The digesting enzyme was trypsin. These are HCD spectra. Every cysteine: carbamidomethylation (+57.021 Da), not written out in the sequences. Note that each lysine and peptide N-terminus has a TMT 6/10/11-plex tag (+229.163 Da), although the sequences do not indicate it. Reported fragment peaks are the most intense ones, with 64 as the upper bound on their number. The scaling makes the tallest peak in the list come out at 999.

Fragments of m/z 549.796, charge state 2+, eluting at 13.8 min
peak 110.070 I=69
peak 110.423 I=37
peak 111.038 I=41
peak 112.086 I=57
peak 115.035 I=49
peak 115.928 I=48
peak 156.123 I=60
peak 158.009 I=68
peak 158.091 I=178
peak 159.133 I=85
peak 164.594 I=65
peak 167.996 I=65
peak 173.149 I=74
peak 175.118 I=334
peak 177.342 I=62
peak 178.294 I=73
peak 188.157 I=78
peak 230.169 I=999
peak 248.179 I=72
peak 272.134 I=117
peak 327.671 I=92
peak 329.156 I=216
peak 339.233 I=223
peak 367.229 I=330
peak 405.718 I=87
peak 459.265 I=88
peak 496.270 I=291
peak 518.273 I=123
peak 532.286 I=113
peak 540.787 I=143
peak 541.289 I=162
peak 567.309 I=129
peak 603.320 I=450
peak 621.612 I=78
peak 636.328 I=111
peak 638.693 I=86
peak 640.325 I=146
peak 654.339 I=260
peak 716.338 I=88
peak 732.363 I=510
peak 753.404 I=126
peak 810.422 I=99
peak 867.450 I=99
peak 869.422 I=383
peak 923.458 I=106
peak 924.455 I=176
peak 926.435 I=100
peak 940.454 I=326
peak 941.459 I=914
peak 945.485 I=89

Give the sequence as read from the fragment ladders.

The precursor's neutral mass is 1097.577 Da, given m/z 549.796 and charge 2+.

Here is the y series, read from the C-terminus and starting from water plus a proton (19.018):
y1 175.118: +156.100 = R
y 532.286: +357.168 = an unassigned stretch
y 603.320: +71.034 = A
y 732.363: +129.043 = E
Remaining mass between the last y ion and MH+: 366.22 = H with the terminal +229.16

b series, N-terminal end first, starting from the mass of a proton (1.007):
b1 367.229: +366.222 = H with the terminal +229.16
b2 496.270: +129.041 = E
b3 567.309: +71.039 = A
b4 654.339: +87.030 = S
b5 753.404: +99.065 = V
b6 810.422: +57.018 = G
b7 867.450: +57.028 = G
The last b ion falls 213.12 short of MH+ minus water, which corresponds to possibly G + R, or N + V (order not shown)

Across the two ladders, b 867.450 to the complement of y 175.118: 57.02 = G

The peptide matched here is HEASVGGGR; its mass is calculated as 1097.578 Da.

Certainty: confident
Identified fragments: 110.070 (imm H) | 112.086 (imm R-NH3) | 158.091 (y1-NH3) | 175.118 (y1) | 230.169 (whole tag) | 272.134 (y3-NH3) | 327.671 (b4(2+)) | 329.156 (y4-NH3) | 339.233 (a1) | 367.229 (b1) | 405.718 (b6(2+)) | 496.270 (b2) | 532.286 (y6) | 540.787 (precursor-H2O(2+)) | 541.289 (precursor-NH3(2+)) | 567.309 (b3) | 603.320 (y7) | 636.328 (b4-H2O) | 654.339 (b4) | 732.363 (y8) | 753.404 (b5) | 810.422 (b6) | 867.450 (b7)